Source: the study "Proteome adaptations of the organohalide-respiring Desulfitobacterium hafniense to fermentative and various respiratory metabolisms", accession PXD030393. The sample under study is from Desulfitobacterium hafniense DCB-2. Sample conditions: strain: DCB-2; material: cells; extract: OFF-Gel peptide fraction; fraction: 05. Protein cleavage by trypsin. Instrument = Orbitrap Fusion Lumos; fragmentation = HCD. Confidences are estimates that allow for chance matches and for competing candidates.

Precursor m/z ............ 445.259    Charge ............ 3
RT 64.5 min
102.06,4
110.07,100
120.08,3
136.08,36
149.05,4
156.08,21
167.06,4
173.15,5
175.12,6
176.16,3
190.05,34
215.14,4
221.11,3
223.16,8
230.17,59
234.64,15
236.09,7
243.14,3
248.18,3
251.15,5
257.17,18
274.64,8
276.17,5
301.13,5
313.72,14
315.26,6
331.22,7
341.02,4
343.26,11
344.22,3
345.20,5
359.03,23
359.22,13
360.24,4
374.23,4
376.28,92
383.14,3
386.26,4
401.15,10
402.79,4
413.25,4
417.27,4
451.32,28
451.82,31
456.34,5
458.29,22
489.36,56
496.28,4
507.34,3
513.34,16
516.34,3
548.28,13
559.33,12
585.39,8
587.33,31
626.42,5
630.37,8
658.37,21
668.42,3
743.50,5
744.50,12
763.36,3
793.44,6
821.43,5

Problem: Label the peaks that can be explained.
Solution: 102.06 = imm(E) | 110.07 = imm(H) | 136.08 = imm(Y) | 230.17 = tag ion | 257.17 = y2++ | 301.13 = int. YH | 315.26 = a1+ | 343.26 = b1+ | 374.23 = y4++ | 376.28 = y1+ | 458.29 = b2+ | 513.34 = y2+ | 559.33 = a3+ | 587.33 = b3+ | 630.37 = a4+ | 658.37 = b4+ | 793.44 = a5+ | 821.43 = b5+

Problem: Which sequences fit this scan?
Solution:
* (+229.16)-LDEAYHK(+229.16) 0.98

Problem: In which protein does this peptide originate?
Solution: Protein export cytoplasm protein SecA ATPase RNA helicase (Dhaf_1213, B8G156), residues 214 to 220; the same sequence is also encoded elsewhere (other genes: 1).

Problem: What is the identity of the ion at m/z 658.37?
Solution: mz=658.37; ion=b4+; description=the first 4 residues (LDEA), charge 1+